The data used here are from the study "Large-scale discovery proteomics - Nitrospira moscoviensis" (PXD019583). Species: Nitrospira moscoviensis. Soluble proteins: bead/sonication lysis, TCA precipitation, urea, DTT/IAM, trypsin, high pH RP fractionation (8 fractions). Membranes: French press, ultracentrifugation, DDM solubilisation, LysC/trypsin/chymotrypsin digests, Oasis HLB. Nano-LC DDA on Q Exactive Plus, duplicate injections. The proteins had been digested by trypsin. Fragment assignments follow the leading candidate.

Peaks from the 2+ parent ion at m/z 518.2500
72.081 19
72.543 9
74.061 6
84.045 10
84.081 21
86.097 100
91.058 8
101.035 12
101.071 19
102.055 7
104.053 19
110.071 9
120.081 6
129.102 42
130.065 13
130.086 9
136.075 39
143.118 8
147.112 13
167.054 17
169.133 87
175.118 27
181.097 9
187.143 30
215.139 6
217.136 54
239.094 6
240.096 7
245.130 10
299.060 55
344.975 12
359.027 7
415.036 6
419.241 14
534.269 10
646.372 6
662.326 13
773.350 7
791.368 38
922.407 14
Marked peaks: {"y1 +R": 175.12, "y3 +ML": 419.24, "y4 +D": 534.27, "y5 +Q": 662.33, "y6 +E": 791.37, "y7 +M": 922.41, "b2 +LM": 245.13, "y6-H2O": 773.35, "a2": 217.14, "immonium E-H2O": 84.05, "immonium L/I": 86.10, "immonium Q": 101.07, "immonium E": 102.06, "immonium M": 104.05}
What it could be: {"LMEQDMLR": "firm"}
Mods: none
Theoretical neutral mass: 1034.4889 Da
Share of listed intensity explained: 43%
Bonds covered: 6 of 7
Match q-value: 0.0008
Protein: Putative transmembrane signal transduction receptor and sigma-54 dependent response regulator (NITMOv2_0792, A0A0K2G9E2)
Position in protein: 351-358
Taxon: Nitrospira moscoviensis
Observed mass: 1034.485 Da
Residues whose order the peaks leave open: M6-L7